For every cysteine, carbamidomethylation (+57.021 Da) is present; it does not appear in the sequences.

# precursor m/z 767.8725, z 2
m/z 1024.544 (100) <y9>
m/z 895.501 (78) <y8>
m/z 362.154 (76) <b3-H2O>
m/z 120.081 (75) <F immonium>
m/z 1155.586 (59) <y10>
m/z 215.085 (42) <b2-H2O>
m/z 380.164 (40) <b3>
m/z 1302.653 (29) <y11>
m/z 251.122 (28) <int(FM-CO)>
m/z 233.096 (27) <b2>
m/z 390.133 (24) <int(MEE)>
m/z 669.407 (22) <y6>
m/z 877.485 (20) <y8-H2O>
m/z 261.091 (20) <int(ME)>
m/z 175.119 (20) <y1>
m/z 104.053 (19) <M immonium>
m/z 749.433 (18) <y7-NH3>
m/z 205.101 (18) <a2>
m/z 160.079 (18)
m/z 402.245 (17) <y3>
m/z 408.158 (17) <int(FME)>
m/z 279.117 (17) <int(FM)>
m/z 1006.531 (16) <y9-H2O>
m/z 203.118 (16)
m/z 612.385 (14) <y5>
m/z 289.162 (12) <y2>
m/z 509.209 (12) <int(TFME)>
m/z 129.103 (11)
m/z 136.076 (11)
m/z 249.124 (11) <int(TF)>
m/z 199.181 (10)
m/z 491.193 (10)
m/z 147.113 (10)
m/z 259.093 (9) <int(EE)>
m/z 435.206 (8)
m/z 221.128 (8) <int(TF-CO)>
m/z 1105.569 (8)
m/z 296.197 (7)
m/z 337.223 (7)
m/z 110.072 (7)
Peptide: MTFMEEPGPILNR
Probability correct: 99%
Monoisotopic mass: 1533.7320 Da; Precursor mass error: -1.0 ppm; Intensity explained: 87%; Cleavages seen: 9 of 12; Source protein: Ubiquitin carboxyl-terminal hydrolase, putative (Tb11.01.4060, Q382V7); Precursor neutral mass: 1533.730 Da; Residues the ladder does not order: M1-T2, E6-P7, P9-I10

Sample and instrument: The material is from Trypanosoma brucei. Digestion protease: trypsin. The mass spectrometer was Q Exactive. Fragments with a clear isotope pattern were recalculated as singly charged ions.